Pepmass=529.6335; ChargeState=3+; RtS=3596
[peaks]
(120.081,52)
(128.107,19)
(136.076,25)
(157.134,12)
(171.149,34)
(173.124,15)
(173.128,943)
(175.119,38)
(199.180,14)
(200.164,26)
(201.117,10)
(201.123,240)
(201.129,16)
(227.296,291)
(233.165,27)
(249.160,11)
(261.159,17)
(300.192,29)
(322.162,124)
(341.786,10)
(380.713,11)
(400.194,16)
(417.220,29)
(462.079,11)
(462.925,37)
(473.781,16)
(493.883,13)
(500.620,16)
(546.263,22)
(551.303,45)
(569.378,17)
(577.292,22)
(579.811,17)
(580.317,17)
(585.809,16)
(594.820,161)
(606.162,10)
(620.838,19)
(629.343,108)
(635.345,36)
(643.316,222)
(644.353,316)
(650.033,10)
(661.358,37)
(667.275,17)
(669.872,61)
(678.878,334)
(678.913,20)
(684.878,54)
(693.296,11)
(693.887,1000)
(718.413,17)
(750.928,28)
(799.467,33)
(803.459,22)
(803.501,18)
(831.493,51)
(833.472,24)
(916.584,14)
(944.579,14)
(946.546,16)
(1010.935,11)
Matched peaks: none made
Call: unknown
Precursor neutral mass: 1585.879 Da

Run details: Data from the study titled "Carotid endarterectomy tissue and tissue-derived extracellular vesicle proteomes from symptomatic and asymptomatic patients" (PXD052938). Organism(s): Homo sapiens. The proteins had been digested by trypsin. Fragmentation by HCD; spectra measured on Orbitrap Exploris 480.